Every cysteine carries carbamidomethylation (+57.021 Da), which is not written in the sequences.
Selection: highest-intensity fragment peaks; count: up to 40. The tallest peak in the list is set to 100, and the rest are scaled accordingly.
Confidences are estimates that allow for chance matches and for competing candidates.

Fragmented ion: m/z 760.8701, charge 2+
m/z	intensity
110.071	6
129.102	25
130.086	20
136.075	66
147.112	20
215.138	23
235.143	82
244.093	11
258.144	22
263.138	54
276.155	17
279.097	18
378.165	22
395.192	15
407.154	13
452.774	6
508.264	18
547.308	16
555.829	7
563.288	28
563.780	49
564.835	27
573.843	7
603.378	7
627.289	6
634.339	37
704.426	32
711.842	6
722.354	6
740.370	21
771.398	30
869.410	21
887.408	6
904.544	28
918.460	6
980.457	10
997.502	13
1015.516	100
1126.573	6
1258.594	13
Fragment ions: 147.112 [y1] | 276.155 [y2] | 547.308 [y5] | 634.339 [y6] | 771.398 [y7] | 918.460 [y8] | 1015.516 [y9] | 508.264 [y9++] | 1258.594 [y11] | 263.138 [b2] | 378.165 [b3] | 887.408 [b7] | 129.102 [y1-H2O] | 130.086 [y1-NH3] | 258.144 [y2-H2O] | 997.502 [y9-H2O] | 563.288 [y10-H2O++] | 563.780 [y10-NH3++] | 235.143 [a2] | 244.093 [int. DQ] | 279.097 [int. YD] | 407.154 [int. YDQ] | 627.289 [int. PFHSSA] | 110.071 [immonium H] | 136.075 [immonium Y]
Suggested sequence: VYDQPFHSSALEK
Reliability: confident, 99%
Modified residues: none | Chemical formula: C69H101N17O22 | Monoisotopic mass: 1519.7307 Da | Cleavages seen: 9 of 12 | Organism: Homo sapiens

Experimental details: Taxonomy: Homo sapiens. Cleavage enzyme: trypsin. Fragmentation type: HCD.